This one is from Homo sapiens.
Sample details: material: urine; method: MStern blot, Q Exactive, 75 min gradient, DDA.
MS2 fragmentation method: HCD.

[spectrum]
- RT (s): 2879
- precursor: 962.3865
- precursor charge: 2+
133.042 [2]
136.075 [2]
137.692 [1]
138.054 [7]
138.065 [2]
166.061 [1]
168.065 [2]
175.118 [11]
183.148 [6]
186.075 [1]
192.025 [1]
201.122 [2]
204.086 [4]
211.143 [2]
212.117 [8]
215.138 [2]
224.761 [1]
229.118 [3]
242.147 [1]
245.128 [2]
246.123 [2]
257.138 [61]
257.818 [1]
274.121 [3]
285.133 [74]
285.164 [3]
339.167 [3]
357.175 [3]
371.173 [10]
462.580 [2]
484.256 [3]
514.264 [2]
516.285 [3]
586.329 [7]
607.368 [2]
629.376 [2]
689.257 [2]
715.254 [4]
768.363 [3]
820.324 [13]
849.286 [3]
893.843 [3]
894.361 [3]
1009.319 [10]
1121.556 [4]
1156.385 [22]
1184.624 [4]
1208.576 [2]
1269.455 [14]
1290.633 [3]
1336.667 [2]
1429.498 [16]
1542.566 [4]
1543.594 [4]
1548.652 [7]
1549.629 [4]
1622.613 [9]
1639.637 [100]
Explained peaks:
- y(1) +R, 175.118
- y(5), 689.257
- y(6) +C[Carbamidomethyl], 849.286
- y(7) +C[Carbamidomethyl], 1009.319
- y(8) +F, 1156.385
- y(9) +I, 1269.455
- y(10) +C[Carbamidomethyl], 1429.498
- y(10)++, 715.254
- y(11) +I, 1542.566
- y(12) +P, 1639.637
- y(12)++, 820.324
- y(13)++ +F, 893.843
- b(2) +HF, 285.133
- y(12)-NH3, 1622.613
- a(2), 257.138
- int(PI-CO), 183.148
- int(PI), 211.143
- int(FP), 245.128
- int(IC[Carbamidomethyl]-CO), 246.123
- int(IC[Carbamidomethyl]), 274.121
- int(PIC[Carbamidomethyl]), 371.173
- int(PIC[Carbamidomethyl]I), 484.256
- imm(C(cam)), 133.042
Best match: HFPIC[Carbamidomethyl]IFC[Carbamidomethyl]C[Carbamidomethyl]GC[Carbamidomethyl]C[Carbamidomethyl]HR
Assignment confidence: 99%
Modified residues: carbamidomethylation on C5, carbamidomethylation on C8, carbamidomethylation on C9, carbamidomethylation on C11 and carbamidomethylation on C12 | Elemental formula: C80H118N26O20S5 | Calculated monoisotopic mass: 1922.7619 Da | Intensity explained: 78% | Backbone bonds with an ion: 10 of 13 | Source protein: Hepcidin (HAMP, P81172) | Residues: 62-75 | Organism: Homo sapiens | Neutral mass: 1922.758 Da | Stretches of unproven order: G10-H13